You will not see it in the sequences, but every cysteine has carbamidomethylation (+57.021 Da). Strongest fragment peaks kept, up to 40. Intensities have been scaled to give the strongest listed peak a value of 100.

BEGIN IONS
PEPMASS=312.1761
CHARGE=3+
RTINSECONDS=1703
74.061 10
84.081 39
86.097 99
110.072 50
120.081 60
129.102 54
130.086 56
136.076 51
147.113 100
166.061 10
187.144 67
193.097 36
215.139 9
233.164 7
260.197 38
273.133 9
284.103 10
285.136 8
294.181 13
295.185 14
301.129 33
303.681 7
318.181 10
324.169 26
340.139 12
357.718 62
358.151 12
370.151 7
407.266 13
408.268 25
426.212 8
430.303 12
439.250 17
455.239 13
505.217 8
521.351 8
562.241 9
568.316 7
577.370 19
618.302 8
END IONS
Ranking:
* GYHFGLIK (prob. 99%)
Mods: none
Theoretical neutral mass: 933.5072 Da
Share of listed intensity explained: 84%
Cleavages seen: 7 of 7
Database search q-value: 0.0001
Species: Psylliodes chrysocephalus
Neutral mass: 933.506 Da
Assignments: 147.113 is y1, 86.097 is immonium L/I, 187.144 is y3²⁺, 357.718 is y6²⁺, 120.081 is immonium F, 130.086 is y1-NH3, 129.102 is y1-H2O, 136.076 is immonium Y, 110.072 is immonium H, 84.081 is immonium K-NH3, 260.197 is y2, 193.097 is a2, 301.129 is internal-YH, 577.370 is y5, 439.250 is y7²⁺, 455.239 is internal-HFGL, 430.303 is y4, 358.151 is b3, 340.139 is b3-H2O, 318.181 is internal-FGL, 74.061 is y1²⁺, 273.133 is internal-YH-CO, 562.241 is b5, 505.217 is b4, 285.136 is internal-HF

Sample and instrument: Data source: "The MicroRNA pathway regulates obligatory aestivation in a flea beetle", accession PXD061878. The biological source of the sample is Psylliodes chrysocephalus. Experimental condition: material: whole body, adult females (pool of 4). The enzyme used for digestion was trypsin. MS instrument: Q Exactive | fragmentation: HCD.